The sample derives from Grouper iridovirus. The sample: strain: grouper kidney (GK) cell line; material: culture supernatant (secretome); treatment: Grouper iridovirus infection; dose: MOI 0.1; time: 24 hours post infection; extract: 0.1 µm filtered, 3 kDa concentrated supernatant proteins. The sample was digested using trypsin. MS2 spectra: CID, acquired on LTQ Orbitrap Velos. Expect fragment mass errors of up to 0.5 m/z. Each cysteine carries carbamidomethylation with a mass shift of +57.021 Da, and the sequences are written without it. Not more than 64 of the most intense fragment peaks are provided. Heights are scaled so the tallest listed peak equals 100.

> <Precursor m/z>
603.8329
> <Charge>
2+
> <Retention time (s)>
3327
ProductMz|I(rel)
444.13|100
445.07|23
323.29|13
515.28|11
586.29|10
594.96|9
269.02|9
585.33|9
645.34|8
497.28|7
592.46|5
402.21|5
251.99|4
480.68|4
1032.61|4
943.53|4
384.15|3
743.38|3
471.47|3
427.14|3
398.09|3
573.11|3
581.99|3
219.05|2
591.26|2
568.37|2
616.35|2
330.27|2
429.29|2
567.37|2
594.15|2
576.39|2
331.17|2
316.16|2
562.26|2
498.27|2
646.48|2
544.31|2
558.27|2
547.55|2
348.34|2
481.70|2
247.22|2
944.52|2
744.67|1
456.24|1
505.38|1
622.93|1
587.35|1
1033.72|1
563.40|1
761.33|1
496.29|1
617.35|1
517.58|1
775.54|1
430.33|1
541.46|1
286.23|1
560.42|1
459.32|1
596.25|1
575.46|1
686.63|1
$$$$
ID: FVTVDSNLRR (prob. 99%)
Modified residues: none | Calculated monoisotopic mass: 1205.6517 Da | Cleavages seen: 4 of 9 | Source protein: Alpha-2-macroglobulin (A2M, Q7SIH1) | Position in protein: 352-361 | Taxon: Bos taurus | Peptide ends: one end was not made by the enzyme | Order not fixed by the main ion series: F1-V2, T3-D5, S6-N7, L8-R9
Labelled peaks: 219.05: a2, 323.29: y5^2+, 330.27: b3-H2O, 427.14: y3-NH3, 444.13: y3, 445.07: y3 M+1, 480.68: y8^2+, 594.96: p-H2O^2+, 645.34: y5, 646.48: y5 M+1, 743.38: y6-NH3, 943.53: y8-NH3, 944.52: y8-NH3 M+1, 1032.61: b9, 1033.72: b9 M+1